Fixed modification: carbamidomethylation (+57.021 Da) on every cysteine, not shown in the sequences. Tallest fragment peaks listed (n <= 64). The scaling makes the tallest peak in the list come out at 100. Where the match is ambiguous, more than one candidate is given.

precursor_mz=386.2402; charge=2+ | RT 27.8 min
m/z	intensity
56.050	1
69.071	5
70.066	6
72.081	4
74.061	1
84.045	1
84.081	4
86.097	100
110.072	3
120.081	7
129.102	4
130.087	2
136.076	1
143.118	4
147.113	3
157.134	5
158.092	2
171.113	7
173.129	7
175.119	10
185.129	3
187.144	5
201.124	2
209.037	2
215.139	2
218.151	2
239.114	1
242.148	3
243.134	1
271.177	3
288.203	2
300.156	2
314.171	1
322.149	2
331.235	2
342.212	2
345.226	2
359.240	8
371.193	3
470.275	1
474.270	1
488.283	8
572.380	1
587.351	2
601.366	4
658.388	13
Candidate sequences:
- IGLEAIR: secure, 99%
Modifications: none; Molecular formula: C34H62N10O10; Intensity explained: 71%; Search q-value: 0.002; Taxon: Trichuris suis; Order not fixed by the main ion series: none
Interpreted peaks: 86.097 imm(L/I), 658.388 y6, 175.119 y1, 359.240 y3, 488.283 y4, 171.113 b2, 157.134 int(AI-CO), 143.118 a2, 601.366 y5, 185.129 int(AI), 271.177 y2-NH3, 371.193 int(GLEA), 300.156 int(GLE), 215.139 int(LE-CO), 288.203 y2, 158.092 y1-NH3, 342.212 y3-NH3, 243.134 int(LE), 84.045 imm(E-H2O), 470.275 y4-H2O, 314.171 int(LEA)

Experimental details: This sample is of Trichuris suis origin. enzyme=trypsin. Run on Q Exactive.